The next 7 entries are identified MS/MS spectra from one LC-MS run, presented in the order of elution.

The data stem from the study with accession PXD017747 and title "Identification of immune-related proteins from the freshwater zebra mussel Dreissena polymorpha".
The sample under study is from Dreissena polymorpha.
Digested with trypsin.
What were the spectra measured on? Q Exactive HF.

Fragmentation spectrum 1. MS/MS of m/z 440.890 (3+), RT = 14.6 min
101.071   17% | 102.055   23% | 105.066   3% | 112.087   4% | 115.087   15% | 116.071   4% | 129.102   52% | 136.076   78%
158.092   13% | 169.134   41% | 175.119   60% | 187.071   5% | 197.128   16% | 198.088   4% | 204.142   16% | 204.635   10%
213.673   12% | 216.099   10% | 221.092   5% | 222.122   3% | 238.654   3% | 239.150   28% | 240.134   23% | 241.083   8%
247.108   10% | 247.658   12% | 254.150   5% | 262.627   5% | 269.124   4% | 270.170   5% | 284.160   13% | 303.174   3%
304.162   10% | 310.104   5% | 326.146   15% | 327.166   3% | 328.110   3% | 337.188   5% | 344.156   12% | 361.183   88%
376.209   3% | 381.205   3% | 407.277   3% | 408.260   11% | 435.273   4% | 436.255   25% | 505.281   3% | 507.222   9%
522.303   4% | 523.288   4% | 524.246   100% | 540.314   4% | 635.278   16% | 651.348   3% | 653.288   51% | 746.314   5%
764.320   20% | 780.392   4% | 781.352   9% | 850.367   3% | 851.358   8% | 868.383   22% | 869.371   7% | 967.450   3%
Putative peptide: QKPVSQEYGER, high, 99%
Modified residues: none
Matched intensity: 77%
Protein: Small monomeric GTPase (DPMN_128980, A0A9D4H4Y2)
Measured neutral mass: 1319.648 Da
Order taken from the database: Q1-P3
Peak identities:
101.071   17% = a1 | 102.055   23% = immonium E | 105.066   3% = ? | 112.087   4% = immonium R-NH3 | 115.087   15% = ? | 116.071   4% = ? | 129.102   52% = ? | 136.076   78% = immonium Y
158.092   13% = y1-NH3 | 169.134   41% = internal PV-CO | 175.119   60% = y1 | 187.071   5% = internal GE | 197.128   16% = internal PV | 198.088   4% = internal SQ-H2O | 204.142   16% = ? | 204.635   10% = ?
213.673   12% = ? | 216.099   10% = internal SQ | 221.092   5% = internal YG | 222.122   3% = ? | 238.654   3% = ? | 239.150   28% = b2-H2O | 240.134   23% = b2-NH3 | 241.083   8% = ?
247.108   10% = ? | 247.658   12% = ? | 254.150   5% = ? | 262.627   5% = y4 2+ | 269.124   4% = ? | 270.170   5% = ? | 284.160   13% = internal PVS | 303.174   3% = ?
304.162   10% = y2 | 310.104   5% = ? | 326.146   15% = ? | 327.166   3% = ? | 328.110   3% = ? | 337.188   5% = b3-NH3 | 344.156   12% = y3-NH3 | 361.183   88% = y3
376.209   3% = ? | 381.205   3% = ? | 407.277   3% = ? | 408.260   11% = ? | 435.273   4% = b4-H2O | 436.255   25% = b4-NH3 | 505.281   3% = ? | 507.222   9% = y4-NH3
522.303   4% = b5-H2O | 523.288   4% = b5-NH3 | 524.246   100% = y4 | 540.314   4% = b5 | 635.278   16% = y5-H2O | 651.348   3% = b6-NH3 | 653.288   51% = y5 | 746.314   5% = ?
764.320   20% = y6-NH3 | 780.392   4% = b7-NH3 | 781.352   9% = y6 | 850.367   3% = y7-H2O | 851.358   8% = y7-NH3 | 868.383   22% = y7 | 869.371   7% = ? | 967.450   3% = y8

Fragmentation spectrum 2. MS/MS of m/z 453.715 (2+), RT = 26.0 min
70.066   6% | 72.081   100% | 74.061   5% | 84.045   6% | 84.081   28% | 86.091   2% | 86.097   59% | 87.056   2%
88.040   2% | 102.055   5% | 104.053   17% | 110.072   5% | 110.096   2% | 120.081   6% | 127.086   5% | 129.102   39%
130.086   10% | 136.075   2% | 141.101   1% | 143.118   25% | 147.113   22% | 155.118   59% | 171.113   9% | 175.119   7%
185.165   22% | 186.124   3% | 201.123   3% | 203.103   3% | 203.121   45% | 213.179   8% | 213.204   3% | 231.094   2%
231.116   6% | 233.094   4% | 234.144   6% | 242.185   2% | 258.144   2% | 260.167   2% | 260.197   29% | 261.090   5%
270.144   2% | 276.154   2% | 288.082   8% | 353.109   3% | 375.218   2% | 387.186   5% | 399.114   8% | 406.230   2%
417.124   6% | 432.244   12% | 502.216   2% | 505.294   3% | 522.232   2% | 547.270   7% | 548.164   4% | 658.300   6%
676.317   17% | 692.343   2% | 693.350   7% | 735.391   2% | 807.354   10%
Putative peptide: VMEDGDLK, high, 99%
Modified residues: none
Matched intensity: 66%
Protein: Uncharacterized protein (DPMN_156142, A0A9D4FP92)
Measured neutral mass: 905.415 Da
Order taken from the database: G5-D6
Peak identities:
70.066   6% = ? | 72.081   100% = immonium V | 74.061   5% = ? | 84.045   6% = immonium E-H2O | 84.081   28% = immonium K-NH3 | 86.091   2% = ? | 86.097   59% = immonium L/I | 87.056   2% = ?
88.040   2% = immonium D | 102.055   5% = immonium E | 104.053   17% = immonium M | 110.072   5% = ? | 110.096   2% = ? | 120.081   6% = ? | 127.086   5% = ? | 129.102   39% = y1-H2O
130.086   10% = y1-NH3 | 136.075   2% = ? | 141.101   1% = ? | 143.118   25% = ? | 147.113   22% = y1 | 155.118   59% = ? | 171.113   9% = ? | 175.119   7% = ?
185.165   22% = ? | 186.124   3% = ? | 201.123   3% = ? | 203.103   3% = ? | 203.121   45% = a2 | 213.179   8% = ? | 213.204   3% = ? | 231.094   2% = ?
231.116   6% = b2 | 233.094   4% = internal ME-CO | 234.144   6% = ? | 242.185   2% = y2-H2O | 258.144   2% = ? | 260.167   2% = ? | 260.197   29% = y2 | 261.090   5% = internal ME
270.144   2% = ? | 276.154   2% = ? | 288.082   8% = internal DGD | 353.109   3% = ? | 375.218   2% = ? | 387.186   5% = ? | 399.114   8% = ? | 406.230   2% = ?
417.124   6% = internal EDGD | 432.244   12% = y4 | 502.216   2% = ? | 505.294   3% = ? | 522.232   2% = ? | 547.270   7% = y5 | 548.164   4% = ? | 658.300   6% = y6-H2O
676.317   17% = y6 | 692.343   2% = ? | 693.350   7% = ? | 735.391   2% = ? | 807.354   10% = y7

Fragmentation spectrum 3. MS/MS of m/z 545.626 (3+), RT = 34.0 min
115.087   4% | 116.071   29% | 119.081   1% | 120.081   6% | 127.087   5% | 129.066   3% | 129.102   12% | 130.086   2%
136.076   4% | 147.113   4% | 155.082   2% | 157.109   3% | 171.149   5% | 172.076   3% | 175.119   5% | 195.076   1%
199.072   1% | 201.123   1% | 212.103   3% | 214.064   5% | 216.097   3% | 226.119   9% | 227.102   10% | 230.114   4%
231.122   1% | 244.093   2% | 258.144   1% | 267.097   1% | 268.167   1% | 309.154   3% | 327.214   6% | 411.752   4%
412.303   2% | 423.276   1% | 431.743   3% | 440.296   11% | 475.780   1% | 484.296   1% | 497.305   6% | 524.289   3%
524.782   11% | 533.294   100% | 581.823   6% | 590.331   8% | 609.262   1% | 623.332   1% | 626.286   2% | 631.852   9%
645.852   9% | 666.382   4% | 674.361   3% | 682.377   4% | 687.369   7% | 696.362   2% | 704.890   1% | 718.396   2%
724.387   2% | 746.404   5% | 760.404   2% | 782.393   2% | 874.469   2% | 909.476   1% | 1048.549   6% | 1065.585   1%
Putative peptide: RGLLPERQDPQTQP, high, 99%
Modified residues: none
Matched intensity: 63%
Protein: Uncharacterized protein (DPMN_088610, A0A9D4KUV9)
Measured neutral mass: 1633.856 Da
Order taken from the database: R1-L3, P5-R7, T12-Q13
Peak identities:
115.087   4% = ? | 116.071   29% = y1 | 119.081   1% = ? | 120.081   6% = ? | 127.087   5% = ? | 129.066   3% = ? | 129.102   12% = ? | 130.086   2% = ?
136.076   4% = ? | 147.113   4% = ? | 155.082   2% = ? | 157.109   3% = ? | 171.149   5% = ? | 172.076   3% = ? | 175.119   5% = ? | 195.076   1% = ?
199.072   1% = ? | 201.123   1% = ? | 212.103   3% = internal QT-H2O | 214.064   5% = ? | 216.097   3% = internal QD-CO | 226.119   9% = y2-H2O | 227.102   10% = y2-NH3 | 230.114   4% = internal QT
231.122   1% = ? | 244.093   2% = internal QD | 258.144   1% = ? | 267.097   1% = ? | 268.167   1% = ? | 309.154   3% = ? | 327.214   6% = b3 | 411.752   4% = b7 2+
412.303   2% = a4 | 423.276   1% = b4-NH3 | 431.743   3% = ? | 440.296   11% = b4 | 475.780   1% = b8 2+ | 484.296   1% = ? | 497.305   6% = ? | 524.289   3% = b9-H2O 2+
524.782   11% = b9-NH3 2+ | 533.294   100% = b9 2+ | 581.823   6% = b10 2+ | 590.331   8% = ? | 609.262   1% = ? | 623.332   1% = ? | 626.286   2% = internal PERQD | 631.852   9% = ?
645.852   9% = b11 2+ | 666.382   4% = ? | 674.361   3% = ? | 682.377   4% = ? | 687.369   7% = b12-H2O 2+ | 696.362   2% = ? | 704.890   1% = ? | 718.396   2% = ?
724.387   2% = ? | 746.404   5% = ? | 760.404   2% = b13 2+ | 782.393   2% = ? | 874.469   2% = ? | 909.476   1% = ? | 1048.549   6% = b9-NH3 | 1065.585   1% = b9

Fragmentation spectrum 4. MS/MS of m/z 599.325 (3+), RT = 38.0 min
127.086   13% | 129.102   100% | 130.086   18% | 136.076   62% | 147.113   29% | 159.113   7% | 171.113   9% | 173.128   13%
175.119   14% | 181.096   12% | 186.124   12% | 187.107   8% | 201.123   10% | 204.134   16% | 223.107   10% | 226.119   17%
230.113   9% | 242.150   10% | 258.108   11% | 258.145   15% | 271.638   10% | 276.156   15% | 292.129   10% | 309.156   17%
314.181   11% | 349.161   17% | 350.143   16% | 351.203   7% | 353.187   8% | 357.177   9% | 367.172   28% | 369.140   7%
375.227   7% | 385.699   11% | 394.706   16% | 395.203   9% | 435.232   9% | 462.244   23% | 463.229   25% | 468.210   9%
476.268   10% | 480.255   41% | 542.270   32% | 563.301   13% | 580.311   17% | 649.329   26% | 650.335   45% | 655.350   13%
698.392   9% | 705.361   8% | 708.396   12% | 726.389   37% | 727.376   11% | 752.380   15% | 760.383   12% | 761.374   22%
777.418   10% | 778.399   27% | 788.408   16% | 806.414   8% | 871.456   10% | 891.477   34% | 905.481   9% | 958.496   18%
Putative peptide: QTHIPQTVIQSSTVEK, high, 99%
Modified residues: none
Matched intensity: 54%
Protein: Beta-lactamase-related domain-containing protein (DPMN_111493, A0A9D4KDY5)
Measured neutral mass: 1794.953 Da
Order taken from the database: Q1-T2, P5-Q6
Peak identities:
127.086   13% = ? | 129.102   100% = y1-H2O | 130.086   18% = y1-NH3 | 136.076   62% = ? | 147.113   29% = y1 | 159.113   7% = ? | 171.113   9% = ? | 173.128   13% = internal TV-CO
175.119   14% = ? | 181.096   12% = ? | 186.124   12% = ? | 187.107   8% = ? | 201.123   10% = internal TV | 204.134   16% = ? | 223.107   10% = ? | 226.119   17% = internal PQ
230.113   9% = b2 | 242.150   10% = internal IQ | 258.108   11% = ? | 258.145   15% = y2-H2O | 271.638   10% = ? | 276.156   15% = y2 | 292.129   10% = ? | 309.156   17% = ?
314.181   11% = ? | 349.161   17% = b3-H2O | 350.143   16% = b3-NH3 | 351.203   7% = ? | 353.187   8% = b6 2+ | 357.177   9% = ? | 367.172   28% = b3 | 369.140   7% = ?
375.227   7% = y3 | 385.699   11% = ? | 394.706   16% = b7-H2O 2+ | 395.203   9% = ? | 435.232   9% = ? | 462.244   23% = b4-H2O | 463.229   25% = b4-NH3 | 468.210   9% = ?
476.268   10% = y4 | 480.255   41% = b4 | 542.270   32% = ? | 563.301   13% = y5 | 580.311   17% = ? | 649.329   26% = ? | 650.335   45% = y6 | 655.350   13% = ?
698.392   9% = ? | 705.361   8% = b6 | 708.396   12% = ? | 726.389   37% = ? | 727.376   11% = ? | 752.380   15% = ? | 760.383   12% = y7-H2O | 761.374   22% = ?
777.418   10% = ? | 778.399   27% = y7 | 788.408   16% = b7-H2O | 806.414   8% = b7 | 871.456   10% = ? | 891.477   34% = y8 | 905.481   9% = b8 | 958.496   18% = ?

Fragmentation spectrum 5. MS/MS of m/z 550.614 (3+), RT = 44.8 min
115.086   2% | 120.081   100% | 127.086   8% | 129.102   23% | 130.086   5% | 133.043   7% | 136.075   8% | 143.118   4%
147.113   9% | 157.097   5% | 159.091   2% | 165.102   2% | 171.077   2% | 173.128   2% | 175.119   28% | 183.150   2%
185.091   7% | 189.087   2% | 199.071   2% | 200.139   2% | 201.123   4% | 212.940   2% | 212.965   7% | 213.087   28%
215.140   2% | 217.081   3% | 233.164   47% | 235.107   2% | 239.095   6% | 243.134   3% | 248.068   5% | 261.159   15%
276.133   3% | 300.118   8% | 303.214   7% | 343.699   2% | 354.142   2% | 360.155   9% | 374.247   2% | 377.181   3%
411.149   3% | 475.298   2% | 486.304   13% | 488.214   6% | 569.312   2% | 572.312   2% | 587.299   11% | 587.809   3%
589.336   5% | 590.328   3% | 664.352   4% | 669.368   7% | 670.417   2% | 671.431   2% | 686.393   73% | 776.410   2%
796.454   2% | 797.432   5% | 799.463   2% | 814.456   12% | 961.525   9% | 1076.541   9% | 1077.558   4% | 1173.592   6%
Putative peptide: FLESPDFQPNTAKR, high, 99%
Modified residues: none
Matched intensity: 74%
Protein: Serine/threonine protein phosphatase 2A regulatory subunit (DPMN_096078, A0A9D4L8K3)
Measured neutral mass: 1648.820 Da
Order taken from the database: F1-L2, E3-S4
Peak identities:
115.086   2% = ? | 120.081   100% = immonium F | 127.086   8% = ? | 129.102   23% = ? | 130.086   5% = ? | 133.043   7% = ? | 136.075   8% = ? | 143.118   4% = ?
147.113   9% = ? | 157.097   5% = internal SP-CO | 159.091   2% = ? | 165.102   2% = ? | 171.077   2% = ? | 173.128   2% = ? | 175.119   28% = y1 | 183.150   2% = ?
185.091   7% = internal SP | 189.087   2% = internal ES-CO | 199.071   2% = internal ES-H2O | 200.139   2% = internal AK | 201.123   4% = ? | 212.940   2% = ? | 212.965   7% = ? | 213.087   28% = internal PD
215.140   2% = internal LE-CO | 217.081   3% = internal ES | 233.164   47% = a2 | 235.107   2% = ? | 239.095   6% = ? | 243.134   3% = internal LE | 248.068   5% = ? | 261.159   15% = b2
276.133   3% = internal FQ | 300.118   8% = internal SPD | 303.214   7% = y2 | 343.699   2% = y6 2+ | 354.142   2% = ? | 360.155   9% = internal PDF | 374.247   2% = y3 | 377.181   3% = ?
411.149   3% = ? | 475.298   2% = y4 | 486.304   13% = ? | 488.214   6% = internal PDFQ | 569.312   2% = ? | 572.312   2% = y5-NH3 | 587.299   11% = y10 2+ | 587.809   3% = ?
589.336   5% = y5 | 590.328   3% = ? | 664.352   4% = ? | 669.368   7% = y6-NH3 | 670.417   2% = ? | 671.431   2% = ? | 686.393   73% = y6 | 776.410   2% = ?
796.454   2% = y7-H2O | 797.432   5% = y7-NH3 | 799.463   2% = ? | 814.456   12% = y7 | 961.525   9% = y8 | 1076.541   9% = y9 | 1077.558   4% = ? | 1173.592   6% = y10

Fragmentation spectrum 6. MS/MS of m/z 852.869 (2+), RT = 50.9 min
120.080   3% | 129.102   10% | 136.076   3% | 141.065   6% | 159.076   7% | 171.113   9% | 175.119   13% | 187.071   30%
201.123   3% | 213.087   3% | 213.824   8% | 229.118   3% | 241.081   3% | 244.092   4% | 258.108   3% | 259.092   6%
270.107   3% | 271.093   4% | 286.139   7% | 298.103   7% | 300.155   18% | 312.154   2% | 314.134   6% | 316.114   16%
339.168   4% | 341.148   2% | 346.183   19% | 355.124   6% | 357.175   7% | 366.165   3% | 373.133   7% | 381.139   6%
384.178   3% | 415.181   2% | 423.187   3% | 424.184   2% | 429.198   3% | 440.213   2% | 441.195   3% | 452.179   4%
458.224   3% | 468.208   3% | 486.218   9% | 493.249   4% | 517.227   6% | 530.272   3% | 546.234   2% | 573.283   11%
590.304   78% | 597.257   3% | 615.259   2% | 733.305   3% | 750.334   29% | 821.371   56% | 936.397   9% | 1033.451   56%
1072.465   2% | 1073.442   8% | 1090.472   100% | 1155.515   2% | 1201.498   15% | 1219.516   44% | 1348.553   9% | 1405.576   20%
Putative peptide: ADLGEEGPDAC(cam)PFGNR, high, 99%
Modified residues: carbamidomethylation on C11
Matched intensity: 89%
Protein: Microtubule-associated protein futsch (DPMN_103399, A0A9D4H9P8)
Measured neutral mass: 1703.723 Da
Order taken from the database: A1-D2, G14-N15
Peak identities:
120.080   3% = immonium F | 129.102   10% = ? | 136.076   3% = ? | 141.065   6% = ? | 159.076   7% = a2 | 171.113   9% = internal LG | 175.119   13% = y1 | 187.071   30% = b2
201.123   3% = internal DL-CO | 213.087   3% = internal PD | 213.824   8% = ? | 229.118   3% = internal DL | 241.081   3% = internal EE-H2O | 244.092   4% = ? | 258.108   3% = ? | 259.092   6% = internal EE
270.107   3% = internal GPD | 271.093   4% = ? | 286.139   7% = internal DLG | 298.103   7% = internal GEE-H2O | 300.155   18% = b3 | 312.154   2% = ? | 314.134   6% = ? | 316.114   16% = internal GEE
339.168   4% = b4-H2O | 341.148   2% = internal GPDA | 346.183   19% = y3 | 355.124   6% = ? | 357.175   7% = b4 | 366.165   3% = ? | 373.133   7% = internal GEEG | 381.139   6% = ?
384.178   3% = ? | 415.181   2% = internal DLGE | 423.187   3% = ? | 424.184   2% = ? | 429.198   3% = internal LGEE | 440.213   2% = ? | 441.195   3% = ? | 452.179   4% = ?
458.224   3% = a5 | 468.208   3% = b5-H2O | 486.218   9% = b5 | 493.249   4% = y4 | 517.227   6% = y9 2+ | 530.272   3% = ? | 546.234   2% = ? | 573.283   11% = y5-NH3
590.304   78% = y5 | 597.257   3% = b6-H2O | 615.259   2% = b6 | 733.305   3% = y6-NH3 | 750.334   29% = y6 | 821.371   56% = y7 | 936.397   9% = y8 | 1033.451   56% = y9
1072.465   2% = y10-H2O | 1073.442   8% = y10-NH3 | 1090.472   100% = y10 | 1155.515   2% = ? | 1201.498   15% = y11-H2O | 1219.516   44% = y11 | 1348.553   9% = y12 | 1405.576   20% = y13

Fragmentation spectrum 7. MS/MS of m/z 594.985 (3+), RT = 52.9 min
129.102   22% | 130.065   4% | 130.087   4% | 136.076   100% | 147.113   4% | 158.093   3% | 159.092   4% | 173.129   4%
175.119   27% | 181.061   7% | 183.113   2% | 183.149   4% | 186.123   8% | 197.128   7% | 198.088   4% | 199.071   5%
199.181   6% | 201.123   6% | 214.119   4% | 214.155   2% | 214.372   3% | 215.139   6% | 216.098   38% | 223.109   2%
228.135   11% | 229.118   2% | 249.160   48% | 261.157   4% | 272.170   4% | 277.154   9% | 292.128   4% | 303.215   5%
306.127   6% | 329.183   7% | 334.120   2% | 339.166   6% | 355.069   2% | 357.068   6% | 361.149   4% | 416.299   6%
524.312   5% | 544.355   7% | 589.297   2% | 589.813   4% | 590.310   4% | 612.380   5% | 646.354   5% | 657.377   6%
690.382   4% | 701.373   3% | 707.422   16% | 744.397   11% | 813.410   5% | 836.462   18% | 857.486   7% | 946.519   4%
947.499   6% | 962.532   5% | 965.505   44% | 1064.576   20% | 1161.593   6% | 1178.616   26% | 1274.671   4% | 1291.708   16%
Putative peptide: LYSQLNVEEYQLKR, high, 99%
Modified residues: none
Matched intensity: 71%
Measured neutral mass: 1781.933 Da
Order taken from the database: L1-Y2, S3-Q4
Peak identities:
129.102   22% = ? | 130.065   4% = ? | 130.087   4% = ? | 136.076   100% = immonium Y | 147.113   4% = ? | 158.093   3% = y1-NH3 | 159.092   4% = ? | 173.129   4% = ?
175.119   27% = y1 | 181.061   7% = ? | 183.113   2% = ? | 183.149   4% = ? | 186.123   8% = internal NV-CO | 197.128   7% = ? | 198.088   4% = internal SQ-H2O | 199.071   5% = ?
199.181   6% = ? | 201.123   6% = internal VE-CO | 214.119   4% = internal NV | 214.155   2% = ? | 214.372   3% = ? | 215.139   6% = ? | 216.098   38% = internal SQ | 223.109   2% = ?
228.135   11% = internal LN | 229.118   2% = internal VE | 249.160   48% = a2 | 261.157   4% = ? | 272.170   4% = ? | 277.154   9% = b2 | 292.128   4% = internal YQ | 303.215   5% = y2
306.127   6% = ? | 329.183   7% = internal SQL | 334.120   2% = ? | 339.166   6% = ? | 355.069   2% = ? | 357.068   6% = ? | 361.149   4% = ? | 416.299   6% = y3
524.312   5% = ? | 544.355   7% = y4 | 589.297   2% = ? | 589.813   4% = y9 2+ | 590.310   4% = y9 2+ iso1 | 612.380   5% = ? | 646.354   5% = y10 2+ | 657.377   6% = ?
690.382   4% = ? | 701.373   3% = ? | 707.422   16% = y5 | 744.397   11% = ? | 813.410   5% = ? | 836.462   18% = y6 | 857.486   7% = ? | 946.519   4% = ?
947.499   6% = ? | 962.532   5% = ? | 965.505   44% = y7 | 1064.576   20% = y8 | 1161.593   6% = y9-NH3 | 1178.616   26% = y9 | 1274.671   4% = y10-NH3 | 1291.708   16% = y10